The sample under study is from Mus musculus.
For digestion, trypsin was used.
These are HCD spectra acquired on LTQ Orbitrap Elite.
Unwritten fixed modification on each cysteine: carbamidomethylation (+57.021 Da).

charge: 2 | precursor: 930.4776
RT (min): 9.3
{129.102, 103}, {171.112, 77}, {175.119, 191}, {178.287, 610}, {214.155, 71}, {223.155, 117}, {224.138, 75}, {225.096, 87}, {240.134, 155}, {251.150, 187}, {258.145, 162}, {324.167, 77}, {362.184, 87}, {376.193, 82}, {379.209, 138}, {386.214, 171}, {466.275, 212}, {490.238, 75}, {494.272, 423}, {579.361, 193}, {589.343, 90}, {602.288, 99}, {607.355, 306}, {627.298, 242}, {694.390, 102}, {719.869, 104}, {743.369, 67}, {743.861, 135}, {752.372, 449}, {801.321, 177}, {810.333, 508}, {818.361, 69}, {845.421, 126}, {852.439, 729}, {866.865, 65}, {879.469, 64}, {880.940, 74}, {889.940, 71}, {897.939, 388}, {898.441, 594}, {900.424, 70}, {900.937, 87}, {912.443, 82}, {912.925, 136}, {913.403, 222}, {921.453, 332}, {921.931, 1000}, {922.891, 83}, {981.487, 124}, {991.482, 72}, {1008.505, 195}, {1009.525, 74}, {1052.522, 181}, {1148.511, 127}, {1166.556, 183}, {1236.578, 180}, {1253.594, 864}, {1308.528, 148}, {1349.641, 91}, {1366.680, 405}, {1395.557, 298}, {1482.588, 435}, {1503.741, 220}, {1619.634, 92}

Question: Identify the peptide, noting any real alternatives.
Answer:
#1 GISVHISNAEPKHNSNR (confidence 0.99)

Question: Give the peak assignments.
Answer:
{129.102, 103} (unknown), {171.112, 77} (b2), {175.119, 191} (y1), {178.287, 610} (unknown), {214.155, 71} (unknown), {223.155, 117} (internal HI-CO), {224.138, 75} (unknown), {225.096, 87} (unknown), {240.134, 155} (b3-H2O), {251.150, 187} (internal HI), {258.145, 162} (b3), {324.167, 77} (internal SVH), {362.184, 87} (unknown), {376.193, 82} (y3), {379.209, 138} (unknown), {386.214, 171} (unknown), {466.275, 212} (a5), {490.238, 75} (y4), {494.272, 423} (b5), {579.361, 193} (a6), {589.343, 90} (b6-H2O), {602.288, 99} (unknown), {607.355, 306} (b6), {627.298, 242} (y5), {694.390, 102} (b7), {719.869, 104} (unknown), {743.369, 67} (y13-H2O++), {743.861, 135} (y13-NH3++), {752.372, 449} (y13++), {801.321, 177} (unknown), {810.333, 508} (unknown), {818.361, 69} (unknown), {845.421, 126} (y15++), {852.439, 729} (y7), {866.865, 65} (unknown), {879.469, 64} (b9), {880.940, 74} (unknown), {889.940, 71} (unknown), {897.939, 388} (unknown), {898.441, 594} (unknown), {900.424, 70} (unknown), {900.937, 87} (unknown), {912.443, 82} (unknown), {912.925, 136} (unknown), {913.403, 222} (unknown), {921.453, 332} (unknown), {921.931, 1000} (unknown), {922.891, 83} (unknown), {981.487, 124} (y8), {991.482, 72} (b10-NH3), {1008.505, 195} (b10), {1009.525, 74} (unknown), {1052.522, 181} (y9), {1148.511, 127} (unknown), {1166.556, 183} (y10), {1236.578, 180} (y11-NH3), {1253.594, 864} (y11), {1308.528, 148} (unknown), {1349.641, 91} (y12-NH3), {1366.680, 405} (y12), {1395.557, 298} (unknown), {1482.588, 435} (unknown), {1503.741, 220} (y13), {1619.634, 92} (unknown)